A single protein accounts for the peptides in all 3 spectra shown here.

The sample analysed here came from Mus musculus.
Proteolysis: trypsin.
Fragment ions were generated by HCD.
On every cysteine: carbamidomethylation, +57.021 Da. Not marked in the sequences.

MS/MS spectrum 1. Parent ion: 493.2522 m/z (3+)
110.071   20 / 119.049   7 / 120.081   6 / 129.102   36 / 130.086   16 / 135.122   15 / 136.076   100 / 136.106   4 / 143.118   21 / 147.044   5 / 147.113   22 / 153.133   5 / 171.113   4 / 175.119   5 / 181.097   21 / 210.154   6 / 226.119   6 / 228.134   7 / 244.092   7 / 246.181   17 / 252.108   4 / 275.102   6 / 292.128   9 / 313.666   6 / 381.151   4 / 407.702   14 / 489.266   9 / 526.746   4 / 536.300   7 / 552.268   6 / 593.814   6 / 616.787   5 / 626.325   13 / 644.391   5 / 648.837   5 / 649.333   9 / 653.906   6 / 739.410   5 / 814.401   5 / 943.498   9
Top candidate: YQDKGFLHNEVK, probability 99%
Fragment ions:
y_1+ 147.11
y_2+ 246.18
y_4+ 489.27
y_5+ 626.33
y_5++ 313.67
y_6+ 739.41
y_8+ 943.50
y_9++ 536.30
y_10++ 593.81
b_2+ 292.13
b_9++ 552.27
b_10++ 616.79
y_1-H2O+ 129.10
y_1-NH3+ 130.09
y_11-H2O++ 648.84
y_11-NH3++ 649.33
b_2-NH3+ 275.10
internal QD 244.09
internal HN 252.11
internal HNE 381.15
Imm-H 110.07
Imm-F 120.08
Imm-Y 136.08

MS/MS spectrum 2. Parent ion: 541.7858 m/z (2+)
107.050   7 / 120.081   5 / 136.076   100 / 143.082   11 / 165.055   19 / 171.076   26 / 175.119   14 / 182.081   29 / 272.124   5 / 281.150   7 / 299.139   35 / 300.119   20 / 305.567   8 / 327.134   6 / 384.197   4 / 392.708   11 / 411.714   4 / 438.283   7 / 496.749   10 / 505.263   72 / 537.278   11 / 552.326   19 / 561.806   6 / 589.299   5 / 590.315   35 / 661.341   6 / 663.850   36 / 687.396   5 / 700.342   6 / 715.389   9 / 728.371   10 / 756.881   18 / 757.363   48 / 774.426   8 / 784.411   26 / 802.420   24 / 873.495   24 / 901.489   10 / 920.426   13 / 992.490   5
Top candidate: RPAINYSVY, probability 99%
Fragment ions:
y_1+ 182.08
y_2+ 281.15
b_4+ 438.28
b_5+ 552.33
b_6+ 715.39
b_7+ 802.42
b_8+ 901.49
b_7-H2O+ 784.41
b_7-H2O++ 392.71
a_6+ 687.40
a_7+ 774.43
a_8+ 873.50
Imm-Y 136.08

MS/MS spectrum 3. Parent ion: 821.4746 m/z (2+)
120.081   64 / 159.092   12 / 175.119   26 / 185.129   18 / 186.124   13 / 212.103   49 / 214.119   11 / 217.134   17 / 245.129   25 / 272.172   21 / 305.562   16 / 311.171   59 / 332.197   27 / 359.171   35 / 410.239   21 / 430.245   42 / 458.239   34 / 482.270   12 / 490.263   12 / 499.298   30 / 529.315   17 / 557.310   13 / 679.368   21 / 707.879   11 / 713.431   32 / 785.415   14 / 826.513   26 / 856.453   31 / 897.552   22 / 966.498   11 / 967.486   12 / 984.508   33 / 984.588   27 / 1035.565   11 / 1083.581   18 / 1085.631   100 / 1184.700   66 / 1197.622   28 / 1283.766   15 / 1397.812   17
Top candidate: FPNVVTSAITLPNIR, probability 90%
Fragment ions:
y_1+ 175.12
y_4+ 499.30
y_6+ 713.43
y_7+ 826.51
y_8+ 897.55
y_9+ 984.59
y_10+ 1085.63
y_11+ 1184.70
y_12+ 1283.77
y_13+ 1397.81
b_2+ 245.13
b_3+ 359.17
b_4+ 458.24
b_5+ 557.31
y_4-NH3+ 482.27
a_2+ 217.13
a_4+ 430.25
a_5+ 529.32
internal AI 185.13
internal NV-CO 186.12
internal PN 212.10
internal NV 214.12
internal PNV 311.17
internal PNVV 410.24
Imm-F 120.08

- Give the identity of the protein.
  Proteoglycan 4 (Prg4, Q9JM99).

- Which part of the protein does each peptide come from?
  RPAINYSVY (934-942), YQDKGFLHNEVK (977-988), FPNVVTSAITLPNIR (996-1010).

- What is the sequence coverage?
  36 out of 1054 residues (3%).